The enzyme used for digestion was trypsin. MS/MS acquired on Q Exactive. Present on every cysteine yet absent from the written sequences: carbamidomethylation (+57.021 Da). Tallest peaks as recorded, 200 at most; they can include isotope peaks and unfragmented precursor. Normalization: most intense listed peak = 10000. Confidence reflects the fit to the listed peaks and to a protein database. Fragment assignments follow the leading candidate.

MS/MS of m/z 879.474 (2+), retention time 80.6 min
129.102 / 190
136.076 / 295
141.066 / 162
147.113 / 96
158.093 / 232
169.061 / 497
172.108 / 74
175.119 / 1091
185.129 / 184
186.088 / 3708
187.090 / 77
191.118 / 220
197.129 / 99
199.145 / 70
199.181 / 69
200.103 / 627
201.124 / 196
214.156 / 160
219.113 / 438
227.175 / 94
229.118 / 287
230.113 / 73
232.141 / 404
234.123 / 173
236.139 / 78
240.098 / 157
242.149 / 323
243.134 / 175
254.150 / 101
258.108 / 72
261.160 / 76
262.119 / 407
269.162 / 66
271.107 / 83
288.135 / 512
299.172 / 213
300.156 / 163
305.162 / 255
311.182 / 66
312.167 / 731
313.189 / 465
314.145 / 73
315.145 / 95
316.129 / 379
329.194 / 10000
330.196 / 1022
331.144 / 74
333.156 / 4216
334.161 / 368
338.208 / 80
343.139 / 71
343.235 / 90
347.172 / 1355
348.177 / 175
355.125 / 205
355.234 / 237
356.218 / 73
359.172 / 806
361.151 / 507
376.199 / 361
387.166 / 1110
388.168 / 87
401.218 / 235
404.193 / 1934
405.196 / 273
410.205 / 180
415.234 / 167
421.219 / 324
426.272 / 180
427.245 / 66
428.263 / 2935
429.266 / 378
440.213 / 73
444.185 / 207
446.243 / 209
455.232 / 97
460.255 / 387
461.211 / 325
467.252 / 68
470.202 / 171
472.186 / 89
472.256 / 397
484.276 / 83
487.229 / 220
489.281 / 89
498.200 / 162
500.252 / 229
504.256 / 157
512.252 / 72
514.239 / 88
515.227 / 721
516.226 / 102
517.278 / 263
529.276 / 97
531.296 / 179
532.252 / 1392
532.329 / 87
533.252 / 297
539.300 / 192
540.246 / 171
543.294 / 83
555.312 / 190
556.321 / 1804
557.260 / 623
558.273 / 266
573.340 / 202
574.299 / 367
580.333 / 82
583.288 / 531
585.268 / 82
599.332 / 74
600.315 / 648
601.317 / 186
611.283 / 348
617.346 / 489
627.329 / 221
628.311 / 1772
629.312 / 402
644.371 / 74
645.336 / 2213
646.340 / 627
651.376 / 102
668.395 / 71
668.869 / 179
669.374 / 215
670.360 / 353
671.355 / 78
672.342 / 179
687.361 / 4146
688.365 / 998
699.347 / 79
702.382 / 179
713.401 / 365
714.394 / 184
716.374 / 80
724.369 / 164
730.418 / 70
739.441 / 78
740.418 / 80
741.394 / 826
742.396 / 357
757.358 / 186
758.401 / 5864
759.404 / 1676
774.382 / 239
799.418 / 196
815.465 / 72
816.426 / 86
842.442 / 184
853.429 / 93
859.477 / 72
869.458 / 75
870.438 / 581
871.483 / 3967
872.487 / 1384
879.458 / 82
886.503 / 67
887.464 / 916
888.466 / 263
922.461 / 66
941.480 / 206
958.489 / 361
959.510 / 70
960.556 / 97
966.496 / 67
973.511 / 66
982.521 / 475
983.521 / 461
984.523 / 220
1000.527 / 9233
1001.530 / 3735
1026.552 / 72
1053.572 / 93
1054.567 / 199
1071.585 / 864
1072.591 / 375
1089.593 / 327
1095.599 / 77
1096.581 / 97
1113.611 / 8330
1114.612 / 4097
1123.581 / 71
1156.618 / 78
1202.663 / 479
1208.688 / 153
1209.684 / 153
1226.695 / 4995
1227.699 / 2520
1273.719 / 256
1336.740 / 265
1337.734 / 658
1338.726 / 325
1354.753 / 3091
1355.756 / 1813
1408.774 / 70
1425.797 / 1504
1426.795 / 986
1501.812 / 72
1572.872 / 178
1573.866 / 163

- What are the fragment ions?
  158.093: a2+
169.061: b2-NH3+
172.108: int. AQ-CO
175.119: y1+
185.129: int. LA
186.088: b2+
187.090: b2+ iso1
191.118: int. FA-CO
197.129: int. VP
199.181: int. LI-CO
200.103: int. AQ
214.156: int. QL-CO
219.113: int. FA
227.175: int. LI
232.141: y2+
234.123: int. NF-CO
242.149: int. QL
243.134: int. IE
254.150: int. VPG
262.119: int. NF
305.162: a3+
311.182: y3-H2O+
312.167: y3-NH3+
313.189: int. AQL
315.145: b3-H2O+
316.129: b3-NH3+
329.194: y3+
330.196: y3+ iso1
331.144: int. AMQ
333.156: b3+
334.161: b3+ iso1
338.208: int. LIE-H2O
347.172: int. FAQ
348.177: int. FAQ iso1
355.234: int. QLI
356.218: int. LIE
359.172: int. MQV
376.199: a4+
387.166: b4-NH3+
388.168: b4-NH3+ iso1
404.193: b4+
405.196: b4+ iso1
426.272: int. AQLI
428.263: y4+
429.266: y4+ iso1
460.255: int. FAQL
461.211: int. NFAQ
484.276: int. QLIE
504.256: a5+
514.239: b5-H2O+
515.227: b5-NH3+
516.226: b5-NH3+ iso1
532.252: b5+
533.252: b5+ iso1
539.300: y5-NH3+
556.321: y5+
617.346: a6+
627.329: b6-H2O+
628.311: b6-NH3+
629.312: b6-NH3+ iso1
645.336: b6+
646.340: b6+ iso1
668.869: y12-H2O++
669.374: y12-H2O++ iso1
687.361: y6+
688.365: y6+ iso1
713.401: y13++
741.394: b7-NH3+
742.396: b7-NH3+ iso1
859.477: a8+
869.458: b8-H2O+
871.483: y8+
872.487: y8+ iso1
887.464: b8+
888.466: b8+ iso1
1053.572: b10-H2O+
1054.567: b10-NH3+
1071.585: b10+
1072.591: b10+ iso1
1095.599: y10-H2O+
1096.581: y10-NH3+
1113.611: y10+
1114.612: y10+ iso1
1208.688: y11-H2O+
1209.684: y11-H2O+ iso1
1226.695: y11+
1227.699: y11+ iso1
1336.740: y12-H2O+
1337.734: y12-NH3+
1338.726: y12-NH3+ iso1
1354.753: y12+
1355.756: y12+ iso1
1408.774: y13-NH3+
1425.797: y13+
1426.795: y13+ iso1
1572.872: y14+
1573.866: y14+ iso1

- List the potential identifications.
  * ANFAQLIELAMQVPGR, probability 0.99
Another precursor seems to contribute: EQDLALETLDVILMR (2+), giving b2+ 258.108, y4+ 532.329, b5+ 557.260, y8+ 960.556, y9+ 1089.593, y11+ 1273.719